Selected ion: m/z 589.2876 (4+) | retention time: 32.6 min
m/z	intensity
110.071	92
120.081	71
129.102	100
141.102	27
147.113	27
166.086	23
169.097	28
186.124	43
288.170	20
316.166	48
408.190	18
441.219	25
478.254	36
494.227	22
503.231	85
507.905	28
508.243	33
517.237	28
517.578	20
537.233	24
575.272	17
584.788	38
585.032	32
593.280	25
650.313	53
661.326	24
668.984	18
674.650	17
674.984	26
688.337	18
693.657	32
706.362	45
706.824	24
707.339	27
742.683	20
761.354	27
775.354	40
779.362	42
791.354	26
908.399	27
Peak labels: {"147.11": "y1", "478.25": "y4", "593.28": "y5", "706.36": "y6", "661.33": "y12²⁺", "441.22": "y12³⁺", "674.65": "y18³⁺", "791.35": "b6", "517.24": "b8²⁺", "706.82": "b12²⁺", "775.35": "b13²⁺", "129.10": "y1-H2O", "575.27": "y5-H2O", "316.17": "b2-NH3", "508.24": "b8-H2O²⁺", "584.79": "p-H2O⁴⁺", "585.03": "p-NH3⁴⁺", "110.07": "immonium H", "120.08": "immonium F", "674.98": "y18³⁺+i"}
Possible peptides:
1. FK(cam)LDDDLEHQGGHVLDHGHK - unlikely

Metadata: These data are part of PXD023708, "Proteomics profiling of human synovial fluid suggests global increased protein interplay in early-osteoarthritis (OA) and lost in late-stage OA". Origin (species): Homo sapiens. Recorded for this sample: material: synovial fluid; clinical group: knee osteoarthritis. Peptides were produced with trypsin as the protease. The instrument in this experiment was Q Exactive HF-X; ions were fragmented by HCD.